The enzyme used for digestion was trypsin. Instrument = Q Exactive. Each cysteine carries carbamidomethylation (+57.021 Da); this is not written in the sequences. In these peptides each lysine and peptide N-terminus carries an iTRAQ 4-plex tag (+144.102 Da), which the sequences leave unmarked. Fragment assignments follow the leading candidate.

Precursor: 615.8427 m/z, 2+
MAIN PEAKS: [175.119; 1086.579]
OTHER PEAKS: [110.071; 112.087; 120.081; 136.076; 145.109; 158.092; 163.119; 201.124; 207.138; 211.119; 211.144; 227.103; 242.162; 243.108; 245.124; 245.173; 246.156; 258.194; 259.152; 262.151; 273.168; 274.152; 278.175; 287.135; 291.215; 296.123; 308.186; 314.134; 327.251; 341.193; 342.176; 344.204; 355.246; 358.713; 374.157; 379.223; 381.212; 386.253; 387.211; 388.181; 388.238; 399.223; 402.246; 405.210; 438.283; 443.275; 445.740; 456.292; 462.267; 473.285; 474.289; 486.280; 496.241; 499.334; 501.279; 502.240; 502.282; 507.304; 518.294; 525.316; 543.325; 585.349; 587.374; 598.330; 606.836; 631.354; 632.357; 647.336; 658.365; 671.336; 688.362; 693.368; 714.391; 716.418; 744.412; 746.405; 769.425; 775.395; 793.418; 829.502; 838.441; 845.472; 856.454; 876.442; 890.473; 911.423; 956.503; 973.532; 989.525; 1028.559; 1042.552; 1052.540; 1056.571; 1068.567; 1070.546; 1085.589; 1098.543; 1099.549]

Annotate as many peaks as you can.
y1 +R = 175.12 | y2 +S = 262.15 | y4 +SL = 462.27 | y6 +PE = 688.36 | y7 +S = 775.40 | y8 +T = 876.44 | y9 +L = 989.53 | b1 +P = 242.16 | b2 +L = 355.25 | b3 +T = 456.29 | b4 +S = 543.33 | b6 +PE = 769.43 | b7 +S = 856.45 | b9 +LS = 1056.57 | y1-NH3 = 158.09 | y2-NH3 = 245.12 | y6-NH3 = 671.34 | b3-H2O = 438.28 | b4-H2O = 525.32 | b7-H2O = 838.44 | a2 = 327.25 | p-H2O++ = 606.84 | SPE-H2O internal = 296.12 | SPE internal = 314.13 | LTSP internal = 399.22 | imm. R-NH3 = 112.09 | whole tag = 145.11

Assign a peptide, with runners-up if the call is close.
PLTSPESLSR
Probability: 0.99
Alternatives: none found

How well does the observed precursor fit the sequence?
With a calculated m/z of 615.8442, the error comes to -2.4 ppm.

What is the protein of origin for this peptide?
Large proline-rich protein BAG6 (Bag6, Q9Z1R2), residues 1100 to 1109.

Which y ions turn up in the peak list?
y1, y2, y4, y6, y7, y8 and y9.